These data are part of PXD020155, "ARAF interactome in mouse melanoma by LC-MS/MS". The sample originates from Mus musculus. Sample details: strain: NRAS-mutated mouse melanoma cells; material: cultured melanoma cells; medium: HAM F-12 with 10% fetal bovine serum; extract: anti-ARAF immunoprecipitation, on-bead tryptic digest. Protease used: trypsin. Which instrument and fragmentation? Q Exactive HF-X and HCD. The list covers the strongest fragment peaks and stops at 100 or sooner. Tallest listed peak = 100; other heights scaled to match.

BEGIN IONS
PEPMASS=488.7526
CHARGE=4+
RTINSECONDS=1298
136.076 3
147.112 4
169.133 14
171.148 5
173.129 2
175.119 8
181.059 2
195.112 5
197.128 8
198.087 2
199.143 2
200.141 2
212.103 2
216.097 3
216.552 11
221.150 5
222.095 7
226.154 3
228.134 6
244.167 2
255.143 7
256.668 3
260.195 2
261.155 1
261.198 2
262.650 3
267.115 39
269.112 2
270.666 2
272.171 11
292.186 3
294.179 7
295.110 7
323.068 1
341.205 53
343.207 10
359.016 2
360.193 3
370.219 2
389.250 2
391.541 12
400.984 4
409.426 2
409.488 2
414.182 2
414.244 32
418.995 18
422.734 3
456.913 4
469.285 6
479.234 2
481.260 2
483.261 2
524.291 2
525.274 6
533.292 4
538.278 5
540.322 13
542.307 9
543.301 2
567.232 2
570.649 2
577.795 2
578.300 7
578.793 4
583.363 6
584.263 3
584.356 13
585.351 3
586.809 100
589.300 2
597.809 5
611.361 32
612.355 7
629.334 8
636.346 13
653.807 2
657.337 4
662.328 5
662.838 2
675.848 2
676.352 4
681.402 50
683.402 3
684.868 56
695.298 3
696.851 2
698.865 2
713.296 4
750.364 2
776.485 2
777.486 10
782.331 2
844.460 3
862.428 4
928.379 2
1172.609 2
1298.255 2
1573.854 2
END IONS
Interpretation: VRNVAAPKDNEESQAAPR
Probability: 0.99
Other candidates: none
PTMs: none | Molecular formula: C80H134N28O29 | Intensity explained: 23% | Bond coverage: 12 of 17 | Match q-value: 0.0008 | Source protein: Tudor domain-containing protein 3 (Tdrd3, Q91W18) | Neutral mass: 1950.981 Da | Order not shown by the fragments: V1-N3, P7-N10
Peak labels: 175.119 [y1] | 255.143 [y2-NH3] | 270.666 [b5++] | 272.171 [y2] | 343.207 [y3] | 370.219 [b3] | 414.244 [y4] | 469.285 [b4] | 524.291 [b10-H2O++] | 525.274 [y5-NH3] | 533.292 [b10++] | 540.322 [b5] | 542.307 [y5] | 583.363 [a6] | 584.263 [int. PKDNE] | 589.300 [b11-NH3++] | 597.809 [b11++] | 611.361 [b6] | 629.334 [y6] | 662.328 [b12++] | 696.851 [b13-H2O++]